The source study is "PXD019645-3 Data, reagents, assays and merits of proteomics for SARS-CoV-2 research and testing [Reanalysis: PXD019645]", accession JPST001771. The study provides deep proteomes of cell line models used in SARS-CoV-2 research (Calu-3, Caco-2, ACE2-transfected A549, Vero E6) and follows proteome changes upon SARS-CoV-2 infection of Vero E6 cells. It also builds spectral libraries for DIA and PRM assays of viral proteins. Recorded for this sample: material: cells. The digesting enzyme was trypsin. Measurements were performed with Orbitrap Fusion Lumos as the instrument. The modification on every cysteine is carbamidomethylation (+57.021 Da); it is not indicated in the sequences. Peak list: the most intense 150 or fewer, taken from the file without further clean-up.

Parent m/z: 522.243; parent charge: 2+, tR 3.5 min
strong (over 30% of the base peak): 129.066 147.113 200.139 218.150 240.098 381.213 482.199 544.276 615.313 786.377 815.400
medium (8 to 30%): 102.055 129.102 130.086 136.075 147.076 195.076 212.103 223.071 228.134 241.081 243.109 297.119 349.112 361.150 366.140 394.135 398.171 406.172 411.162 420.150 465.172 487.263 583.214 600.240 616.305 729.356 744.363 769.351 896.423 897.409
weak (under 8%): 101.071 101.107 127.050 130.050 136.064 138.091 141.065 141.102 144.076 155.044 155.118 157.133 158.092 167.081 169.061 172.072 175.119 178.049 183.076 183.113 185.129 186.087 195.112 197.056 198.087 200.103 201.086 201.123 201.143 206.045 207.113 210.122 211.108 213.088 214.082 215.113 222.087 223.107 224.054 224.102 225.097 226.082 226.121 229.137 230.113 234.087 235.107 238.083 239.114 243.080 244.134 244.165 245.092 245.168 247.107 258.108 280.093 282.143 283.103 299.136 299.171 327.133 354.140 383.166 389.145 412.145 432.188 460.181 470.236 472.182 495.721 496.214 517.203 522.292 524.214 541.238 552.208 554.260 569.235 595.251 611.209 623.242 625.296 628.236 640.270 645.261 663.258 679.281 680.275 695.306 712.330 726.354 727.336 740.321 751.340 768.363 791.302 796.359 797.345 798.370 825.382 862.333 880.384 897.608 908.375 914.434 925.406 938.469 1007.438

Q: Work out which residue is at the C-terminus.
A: Lysine (K)

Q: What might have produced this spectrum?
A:
* EQGNAYYAK | confident, 99%

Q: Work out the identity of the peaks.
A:
| m/z | ion |
|---|---|
| 786.377 | y7 |
| 381.213 | y3 |
| 240.098 | b2-H2O |
| 218.150 | y2 |
| 544.276 | y4 |
| 615.313 | y5 |
| 482.199 | b5-H2O |
| 147.113 | y1 |
| 200.139 | y2-H2O |
| 129.102 | y1-H2O |
| 769.351 | y7-NH3 |
| 102.055 | a1 |
| 130.086 | y1-NH3 |
| 729.356 | y6 |
| 243.109 | int(GNA) |
| 136.075 | immonium Y |
| 297.119 | b3-H2O |
| 411.162 | b4-H2O |
| 398.171 | int(AYY) |
| 897.409 | y8-NH3 |
| 241.081 | b2-NH3 |
| 406.172 | int(GNAY) |
| 258.108 | b2 |
| 235.107 | int(AY) |
| 327.133 | int(YY) |
| 172.072 | int(GN) |
| 712.330 | y6-NH3 |
| 299.136 | int(YY-CO) |
| 207.113 | int(AY-CO) |
| 412.145 | b4-NH3 |
| 645.261 | b6-H2O |
| 186.087 | int(QG) |
| 201.143 | y2-H2O iso1 |
| 230.113 | a2 |
| 201.123 | y2-NH3 |
| 101.071 | immonium Q |
| 914.434 | y8 |
| 158.092 | int(QG-CO) |
| 144.076 | int(GN-CO) |
| 101.107 | immonium K |

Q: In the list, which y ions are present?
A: y1, y2, y3, y4, y5, y6, y7 and y8.

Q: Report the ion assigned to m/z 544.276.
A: The identity of the m/z 544.276 peak is y4: the last 4 residues (YYAK), charge 1+.